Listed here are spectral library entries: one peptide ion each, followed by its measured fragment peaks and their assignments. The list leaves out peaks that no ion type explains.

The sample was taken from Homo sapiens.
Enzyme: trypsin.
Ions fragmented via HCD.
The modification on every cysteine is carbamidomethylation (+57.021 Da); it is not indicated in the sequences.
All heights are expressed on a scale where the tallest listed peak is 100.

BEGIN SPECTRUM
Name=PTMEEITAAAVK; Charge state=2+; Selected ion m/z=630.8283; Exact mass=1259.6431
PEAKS
104.053,20 <immonium M>
129.103,66 <y1-H2O+>
130.087,44 <y1-NH3+>
147.113,89 <y1+>
171.113,100 <a2+>
181.097,41 <b2-H2O+>
199.107,79 <b2+>
246.181,20 <y2+>
317.219,21 <y3+>
388.256,20 <y4+>
560.342,43 <y6+>
673.425,38 <y7+>
802.471,48 <y8+>
931.505,67 <y9+>
1062.548,90 <y10+>
1163.590,45 <y11+>
END SPECTRUM
How sure: 99%